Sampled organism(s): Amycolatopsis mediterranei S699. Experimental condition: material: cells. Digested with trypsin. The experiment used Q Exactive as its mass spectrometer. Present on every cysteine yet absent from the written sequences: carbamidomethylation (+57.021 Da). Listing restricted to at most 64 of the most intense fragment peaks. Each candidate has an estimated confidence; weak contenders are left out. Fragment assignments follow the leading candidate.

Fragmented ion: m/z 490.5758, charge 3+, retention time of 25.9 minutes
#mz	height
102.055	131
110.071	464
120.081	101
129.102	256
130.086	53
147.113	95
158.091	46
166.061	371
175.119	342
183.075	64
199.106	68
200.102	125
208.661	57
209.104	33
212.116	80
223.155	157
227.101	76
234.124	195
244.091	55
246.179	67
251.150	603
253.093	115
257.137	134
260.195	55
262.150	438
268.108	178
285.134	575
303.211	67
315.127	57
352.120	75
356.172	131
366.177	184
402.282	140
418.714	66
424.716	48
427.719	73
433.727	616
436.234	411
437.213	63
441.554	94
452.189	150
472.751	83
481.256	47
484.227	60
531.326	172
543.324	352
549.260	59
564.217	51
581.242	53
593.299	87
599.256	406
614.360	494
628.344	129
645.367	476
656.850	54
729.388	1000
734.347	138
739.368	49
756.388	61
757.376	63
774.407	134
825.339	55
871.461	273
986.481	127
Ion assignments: 175.119 [y1], 303.211 [y2], 402.282 [y3], 531.326 [y4], 645.367 [y5], 774.407 [y6], 871.461 [y7], 436.234 [y7++], 986.481 [y8], 593.299 [y10++], 441.554 [y11+++], 285.134 [b2], 356.172 [b3], 484.227 [b4], 599.256 [b5], 158.091 [y1-NH3], 628.344 [y5-NH3], 757.376 [y6-NH3], 427.719 [y7-NH3++], 549.260 [y9-NH3++], 581.242 [b5-H2O], 257.137 [a2], 199.106 [PE-CO internal], 200.102 [AQ internal], 209.104 [HA internal], 227.101 [PE internal], 244.091 [QD internal], 315.127 [AQD internal], 452.189 [HAQD internal], 102.055 [immonium E], 110.071 [immonium H], 120.081 [immonium F]
Candidate sequences:
* FHAQDPENEVKR, 99%
Molecular formula: C63H96N20O21
Monoisotopic mass: 1468.7059 Da
Error: -0.2 ppm
Backbone bonds with an ion: 11 of 11
Protein match: Glycosyl transferase (RAM_01205, A0A9R0NQH6)
Residues: 232-243
Taxon: Amycolatopsis mediterranei
Precursor neutral mass: 1468.706 Da
Residues whose order the peaks leave open: none